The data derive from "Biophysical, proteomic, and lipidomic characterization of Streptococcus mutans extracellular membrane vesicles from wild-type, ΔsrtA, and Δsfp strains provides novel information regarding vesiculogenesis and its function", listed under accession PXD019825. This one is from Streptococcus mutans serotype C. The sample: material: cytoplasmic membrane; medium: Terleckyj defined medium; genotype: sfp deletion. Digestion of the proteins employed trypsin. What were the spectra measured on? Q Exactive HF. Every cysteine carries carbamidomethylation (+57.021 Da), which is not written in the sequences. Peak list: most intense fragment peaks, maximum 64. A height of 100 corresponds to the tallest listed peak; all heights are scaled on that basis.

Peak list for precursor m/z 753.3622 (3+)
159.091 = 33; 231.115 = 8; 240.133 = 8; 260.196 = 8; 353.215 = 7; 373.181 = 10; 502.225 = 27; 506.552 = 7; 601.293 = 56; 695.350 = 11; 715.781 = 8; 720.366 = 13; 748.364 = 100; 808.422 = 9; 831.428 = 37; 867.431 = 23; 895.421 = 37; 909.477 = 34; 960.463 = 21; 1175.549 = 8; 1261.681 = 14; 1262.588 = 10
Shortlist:
1) RTDEVFFTSGGTEGDNWVIK (0.99)
Mods: none
Formula: C100H148N26O34
Precursor mass error: -0.2 ppm
Matched intensity: 78%
Bonds covered: 10 of 19
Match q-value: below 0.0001
Organism: Streptococcus mutans
Fragment matches: y2 (260.196), y7 (831.428), y8 (960.463), y11 (1175.549), y12 (1262.588), b3 (373.181), b4 (502.225), b5 (601.293), b6 (748.364), b7 (895.421), a6 (720.366), a7 (867.431), immonium W (159.091)